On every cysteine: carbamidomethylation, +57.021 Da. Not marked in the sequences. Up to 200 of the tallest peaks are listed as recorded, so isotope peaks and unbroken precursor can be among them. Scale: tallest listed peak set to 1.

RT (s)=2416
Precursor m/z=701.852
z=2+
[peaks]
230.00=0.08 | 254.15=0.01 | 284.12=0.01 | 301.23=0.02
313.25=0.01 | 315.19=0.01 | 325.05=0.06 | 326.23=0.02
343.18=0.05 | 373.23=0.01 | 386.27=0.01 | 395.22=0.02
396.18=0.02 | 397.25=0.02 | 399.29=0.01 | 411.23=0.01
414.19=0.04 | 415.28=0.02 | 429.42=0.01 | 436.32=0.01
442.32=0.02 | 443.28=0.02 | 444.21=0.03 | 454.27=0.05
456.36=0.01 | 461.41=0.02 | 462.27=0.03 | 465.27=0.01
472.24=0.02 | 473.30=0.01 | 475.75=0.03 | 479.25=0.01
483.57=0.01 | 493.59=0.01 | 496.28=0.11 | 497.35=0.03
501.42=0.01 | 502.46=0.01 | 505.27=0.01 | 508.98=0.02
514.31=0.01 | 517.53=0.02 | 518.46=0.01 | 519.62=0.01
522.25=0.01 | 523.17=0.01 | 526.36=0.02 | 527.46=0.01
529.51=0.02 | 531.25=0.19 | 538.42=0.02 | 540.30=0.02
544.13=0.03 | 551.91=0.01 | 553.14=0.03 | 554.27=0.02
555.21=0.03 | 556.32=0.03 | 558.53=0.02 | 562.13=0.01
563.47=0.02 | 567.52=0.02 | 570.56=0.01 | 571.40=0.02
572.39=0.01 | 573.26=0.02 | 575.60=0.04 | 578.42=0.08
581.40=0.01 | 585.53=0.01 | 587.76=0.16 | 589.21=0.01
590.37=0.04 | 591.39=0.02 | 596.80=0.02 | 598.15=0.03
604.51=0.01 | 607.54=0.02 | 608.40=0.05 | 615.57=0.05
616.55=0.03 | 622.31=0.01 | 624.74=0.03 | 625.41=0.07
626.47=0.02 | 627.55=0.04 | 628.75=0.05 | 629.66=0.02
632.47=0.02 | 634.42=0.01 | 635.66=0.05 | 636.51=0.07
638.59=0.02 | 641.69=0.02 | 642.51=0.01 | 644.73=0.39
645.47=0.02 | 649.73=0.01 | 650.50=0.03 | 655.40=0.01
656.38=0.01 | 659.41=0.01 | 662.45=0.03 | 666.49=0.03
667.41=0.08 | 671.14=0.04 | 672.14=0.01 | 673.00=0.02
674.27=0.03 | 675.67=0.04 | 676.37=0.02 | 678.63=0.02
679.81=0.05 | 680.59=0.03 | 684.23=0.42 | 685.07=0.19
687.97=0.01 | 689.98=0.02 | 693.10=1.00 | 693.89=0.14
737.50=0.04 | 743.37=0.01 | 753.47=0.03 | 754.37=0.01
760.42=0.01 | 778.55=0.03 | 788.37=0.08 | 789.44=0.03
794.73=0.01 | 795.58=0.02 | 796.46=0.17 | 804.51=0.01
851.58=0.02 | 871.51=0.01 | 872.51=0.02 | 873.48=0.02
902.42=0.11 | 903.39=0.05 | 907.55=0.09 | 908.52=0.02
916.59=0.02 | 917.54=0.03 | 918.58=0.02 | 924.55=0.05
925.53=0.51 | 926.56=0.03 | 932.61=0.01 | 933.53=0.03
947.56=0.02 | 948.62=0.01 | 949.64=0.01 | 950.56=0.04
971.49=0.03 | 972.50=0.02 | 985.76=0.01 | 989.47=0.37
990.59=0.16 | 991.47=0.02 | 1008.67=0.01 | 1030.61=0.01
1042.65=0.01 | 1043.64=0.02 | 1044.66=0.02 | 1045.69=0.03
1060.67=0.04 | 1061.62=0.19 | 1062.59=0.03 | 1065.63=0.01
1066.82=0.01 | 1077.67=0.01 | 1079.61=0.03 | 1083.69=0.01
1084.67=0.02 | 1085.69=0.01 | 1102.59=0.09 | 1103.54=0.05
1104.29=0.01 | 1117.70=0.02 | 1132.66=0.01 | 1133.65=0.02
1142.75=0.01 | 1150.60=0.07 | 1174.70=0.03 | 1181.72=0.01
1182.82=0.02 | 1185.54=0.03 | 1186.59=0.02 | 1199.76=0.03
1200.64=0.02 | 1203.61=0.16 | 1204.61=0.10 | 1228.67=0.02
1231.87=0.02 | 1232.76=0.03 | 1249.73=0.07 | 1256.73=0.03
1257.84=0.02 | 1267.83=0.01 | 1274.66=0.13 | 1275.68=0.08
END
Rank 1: KATISNYETGYR (very high, 99%)
Modifications: none | Cleavages seen: 9 of 11 | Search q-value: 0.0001 | Protein match: Phage cI-like repressor (NWMN_0994, A0A0H3K845) | Precursor neutral mass: 1401.689 Da | Order taken from the database: G10-R12
What each peak is: precursor-H2O++ at 693.10 | y8 at 989.47 | y10 at 1203.61 | y8 isotope at 990.59 | y11 at 1274.66 | y4 at 496.28 | y7 at 902.42 | y10 isotope at 1204.61 | b8 at 907.55 | y9 at 1102.59 | y6 at 788.37 | y11 isotope at 1275.68 | y5 at 625.41 | y7 isotope at 903.39 | y9 isotope at 1103.54 | y4 isotope at 497.35 | b7 at 778.55 | y6 isotope at 789.44 | y10-H2O at 1185.54 | y11-H2O at 1256.73 | y8-H2O at 971.49 | b4-NH3 at 397.25 | y5 isotope at 626.47 | y11-H2O isotope at 1257.84 | y3 at 395.22 | b8 isotope at 908.52 | y8-H2O isotope at 972.50

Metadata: Biological source: Staphylococcus aureus subsp. aureus str. Newman. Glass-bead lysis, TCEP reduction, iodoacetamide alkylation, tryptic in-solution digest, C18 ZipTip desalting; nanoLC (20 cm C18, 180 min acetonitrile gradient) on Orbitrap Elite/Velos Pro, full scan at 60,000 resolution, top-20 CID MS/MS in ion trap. Digestion was done with trypsin. The fragments were produced by CID. Low-resolution MS/MS; allow 0.5 m/z on fragment masses.